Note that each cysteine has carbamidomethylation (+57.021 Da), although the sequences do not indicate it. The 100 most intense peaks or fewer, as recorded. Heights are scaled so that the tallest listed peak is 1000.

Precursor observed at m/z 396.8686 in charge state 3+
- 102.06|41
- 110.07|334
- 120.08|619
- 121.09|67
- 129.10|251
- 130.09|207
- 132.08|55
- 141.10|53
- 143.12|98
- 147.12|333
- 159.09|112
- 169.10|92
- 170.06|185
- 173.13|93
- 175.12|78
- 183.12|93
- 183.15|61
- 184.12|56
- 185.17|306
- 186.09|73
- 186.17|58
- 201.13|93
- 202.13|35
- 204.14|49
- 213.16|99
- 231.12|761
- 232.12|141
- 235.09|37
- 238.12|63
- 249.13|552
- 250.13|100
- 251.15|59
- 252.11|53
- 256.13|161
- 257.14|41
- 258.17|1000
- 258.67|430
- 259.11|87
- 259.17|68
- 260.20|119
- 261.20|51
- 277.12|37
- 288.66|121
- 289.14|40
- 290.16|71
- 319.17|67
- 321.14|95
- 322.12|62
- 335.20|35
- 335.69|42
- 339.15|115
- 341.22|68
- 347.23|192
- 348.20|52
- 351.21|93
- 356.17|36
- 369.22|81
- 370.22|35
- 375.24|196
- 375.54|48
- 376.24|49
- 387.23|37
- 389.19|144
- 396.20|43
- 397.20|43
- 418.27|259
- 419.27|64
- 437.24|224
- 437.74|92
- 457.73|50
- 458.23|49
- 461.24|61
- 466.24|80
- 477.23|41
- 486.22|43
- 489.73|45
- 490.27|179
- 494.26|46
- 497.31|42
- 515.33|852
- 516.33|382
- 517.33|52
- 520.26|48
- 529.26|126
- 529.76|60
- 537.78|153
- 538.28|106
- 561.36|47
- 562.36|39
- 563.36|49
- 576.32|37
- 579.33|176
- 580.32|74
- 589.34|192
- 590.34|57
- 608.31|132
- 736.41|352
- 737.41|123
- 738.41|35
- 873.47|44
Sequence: PIHLDM[+15.9949]FGDK (prob. 0.55); other (prob. 0.45)
Fragment assignments: y1 = 147.12; y3 = 319.17; y4 = 466.24; y8++ = 489.73; b5 = 576.32; b5++ = 288.66; y1-H2O = 129.10; y1-NH3 = 130.09; y8-CH4SO++ = 457.73; a2 = 183.15; p-CH4SO+++ = 375.54; immonium H = 110.07; immonium F = 120.08; immonium F isotope = 121.09; y8-CH4SO++ isotope = 458.23

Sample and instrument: Experimental condition: material: bacterial cells; medium: meat simulation medium; time: exponential growth phase. Proteins were cut into peptides with trypsin. Tandem mass spectra were obtained on Q Exactive HF-X by means of HCD fragmentation.